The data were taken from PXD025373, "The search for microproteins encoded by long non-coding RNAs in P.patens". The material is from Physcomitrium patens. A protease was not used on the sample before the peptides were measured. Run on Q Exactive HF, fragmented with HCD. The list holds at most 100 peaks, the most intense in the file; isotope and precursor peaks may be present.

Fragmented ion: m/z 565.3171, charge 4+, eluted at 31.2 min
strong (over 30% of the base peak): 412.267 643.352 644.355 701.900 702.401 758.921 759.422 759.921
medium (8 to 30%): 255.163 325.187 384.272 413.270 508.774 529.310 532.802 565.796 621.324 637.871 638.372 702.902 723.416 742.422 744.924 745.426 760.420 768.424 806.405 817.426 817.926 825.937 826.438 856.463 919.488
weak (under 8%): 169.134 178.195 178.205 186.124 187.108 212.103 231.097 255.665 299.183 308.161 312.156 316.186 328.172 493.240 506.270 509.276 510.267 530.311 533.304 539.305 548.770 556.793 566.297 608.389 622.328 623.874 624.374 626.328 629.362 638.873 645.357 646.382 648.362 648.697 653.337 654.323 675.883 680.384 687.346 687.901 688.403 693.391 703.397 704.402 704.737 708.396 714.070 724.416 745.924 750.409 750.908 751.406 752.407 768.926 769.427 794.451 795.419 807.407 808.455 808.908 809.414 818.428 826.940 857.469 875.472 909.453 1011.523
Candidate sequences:
#1 RAAIPVDNARPLQNVNGRPVT	0.99
Modified residues: none
Precursor error: -0.5 ppm
Intensity explained: 76%
Neutral mass: 2257.239 Da
Order taken from the database: R1-A3, N8-A9, P11-L12, G17-R18, P19-T21
Explained peaks: y6 (643.352) | b14++ (758.921) | b14++ 13C (759.422) | b4 (412.267) | b14++ 13C2 (759.921) | b13++ (701.900) | b13++ 13C (702.401) | y6 13C (644.355) | y15++ (825.937) | y15++ 13C (826.438) | b5++ (255.163) | y5 (529.310) | b12++ (637.871) | b12++ 13C (638.372) | b4 13C (413.270) | b13++ 13C2 (702.902) | y15-NH3++ (817.426) | y15-NH3++ 13C (817.926) | b14++ 13C3 (760.420) | b7 (723.416) | y8 (856.463) | b10++ (532.802) | y7 (742.422) | y14++ (768.424) | a4 (384.272) | internal PVD (312.156) | b14-NH3++ (750.409) | y6 13C2 (645.357) | b6 (608.389) | b5++ 13C (255.665) | y14++ 13C (768.926) | b14-NH3++ 13C (750.908) | y15-NH3++ 13C2 (818.428) | internal PVDNAR (653.337) | y5 13C (530.311) | y15++ 13C2 (826.940) | y8 13C (857.469) | b10++ 13C (533.304) | b15+++ (539.305) | b13-NH3++ (693.391) | b12++ 13C2 (638.873) | y6-NH3 (626.328) | b7 13C (724.416) | b14-NH3++ 13C2 (751.406) | b18+++ 13C (648.697) | b15++ (808.455) | b13++ 13C3 (703.397) | y16++ (875.472) | b12-NH3++ (629.362) | y3 (316.186) | y12++ (675.883) | internal NGR (328.172) | b18+++ (648.362) | b3 (299.183) | y14++ 13C2 (769.427)